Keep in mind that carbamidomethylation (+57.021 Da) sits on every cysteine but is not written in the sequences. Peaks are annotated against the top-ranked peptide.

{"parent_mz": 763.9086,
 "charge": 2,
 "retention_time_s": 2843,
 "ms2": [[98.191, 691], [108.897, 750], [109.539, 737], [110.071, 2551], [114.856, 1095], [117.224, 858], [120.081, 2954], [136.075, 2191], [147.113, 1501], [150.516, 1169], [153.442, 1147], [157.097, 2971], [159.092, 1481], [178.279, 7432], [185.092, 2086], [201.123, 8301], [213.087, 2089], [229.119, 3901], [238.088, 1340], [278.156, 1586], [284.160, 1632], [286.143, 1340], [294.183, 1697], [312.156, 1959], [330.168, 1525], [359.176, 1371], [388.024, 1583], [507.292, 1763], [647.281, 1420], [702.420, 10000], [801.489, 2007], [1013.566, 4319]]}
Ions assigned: 147.11 y1 +K | 278.16 y2 +M | 702.42 y6 | 801.49 y7 +V | 1013.57 y9 +PD | 507.29 y9++ | 229.12 b2 +DL | 330.17 b3 +T | 312.16 b3-H2O | 201.12 a2 | 157.10 int. PS-CO | 185.09 int. PS | 213.09 int. PD | 286.14 int. TPS
First choice: DLTPSPDVPLTIMK (confidence 99%)
Chemical formula: C68H115N15O22S
Monoisotopic mass: 1525.8062 Da
Mass error: -2.3 ppm
Intensity explained: 59%
Backbone bonds with an ion: 7 of 13
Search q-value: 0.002
Protein's organism: Homo sapiens
Termini: one end was not made by the enzyme
Order taken from the database: D1-L2, P4-S5, P6-D7, P9-I12

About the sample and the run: The sample material stems from Homo sapiens. The sample: material: conditioned medium; strain: leader subpopulation. Protein digestion was performed with trypsin. Acquisition: HCD on Thermo Orbitrap Fusion Lumos Tribrid.